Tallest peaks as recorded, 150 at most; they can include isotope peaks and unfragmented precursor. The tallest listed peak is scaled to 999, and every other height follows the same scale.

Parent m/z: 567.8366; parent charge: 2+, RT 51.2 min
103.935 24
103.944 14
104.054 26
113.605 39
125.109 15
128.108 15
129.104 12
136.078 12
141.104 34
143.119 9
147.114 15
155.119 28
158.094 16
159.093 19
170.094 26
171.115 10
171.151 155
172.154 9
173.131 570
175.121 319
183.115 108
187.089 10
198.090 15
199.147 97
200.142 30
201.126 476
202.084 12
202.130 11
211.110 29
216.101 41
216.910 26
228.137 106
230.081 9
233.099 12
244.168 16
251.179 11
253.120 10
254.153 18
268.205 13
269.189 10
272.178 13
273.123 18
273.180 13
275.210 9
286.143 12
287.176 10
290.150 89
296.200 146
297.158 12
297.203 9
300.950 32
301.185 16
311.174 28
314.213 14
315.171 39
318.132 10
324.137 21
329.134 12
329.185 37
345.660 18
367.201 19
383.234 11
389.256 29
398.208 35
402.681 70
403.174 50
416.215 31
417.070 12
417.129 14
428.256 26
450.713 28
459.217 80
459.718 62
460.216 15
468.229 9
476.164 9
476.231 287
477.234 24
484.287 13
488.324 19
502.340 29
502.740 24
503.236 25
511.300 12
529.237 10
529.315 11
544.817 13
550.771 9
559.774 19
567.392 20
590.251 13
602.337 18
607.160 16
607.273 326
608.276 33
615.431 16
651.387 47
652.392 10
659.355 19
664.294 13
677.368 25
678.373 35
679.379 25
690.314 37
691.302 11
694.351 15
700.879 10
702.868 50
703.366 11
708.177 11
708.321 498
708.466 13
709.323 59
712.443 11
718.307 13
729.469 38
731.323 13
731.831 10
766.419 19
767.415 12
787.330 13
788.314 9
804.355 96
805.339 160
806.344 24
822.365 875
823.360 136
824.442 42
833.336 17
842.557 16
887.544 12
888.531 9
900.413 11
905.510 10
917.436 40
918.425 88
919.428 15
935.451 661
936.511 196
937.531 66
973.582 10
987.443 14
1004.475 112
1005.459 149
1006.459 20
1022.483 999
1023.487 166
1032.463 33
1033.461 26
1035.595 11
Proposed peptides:
#1 VVLGDYVTLR [90%]
Modified residues: none
Elemental formula: C52H87N13O15
Intensity explained: 8%
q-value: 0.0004
Ion assignments: 175.121 y1 +R, 389.256 y3 +TL, 488.324 y4 +V, 651.387 y5 +Y, 766.419 y6 +D, 1035.595 y9 +VLG, 199.147 b2 +VV, 484.287 b5 +LGD, 158.094 y1-NH3, 171.151 a2, 136.078 imm(Y), 172.154 a2 13C, 652.392 y5 13C, 767.415 y6 13C

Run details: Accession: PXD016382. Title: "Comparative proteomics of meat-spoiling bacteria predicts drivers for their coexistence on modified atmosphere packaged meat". Experimental condition: material: bacterial cells; medium: meat simulation medium; time: exponential growth phase. The proteins had been digested by trypsin. The mass spectrometer used was Q Exactive HF-X, with HCD as the fragmentation method.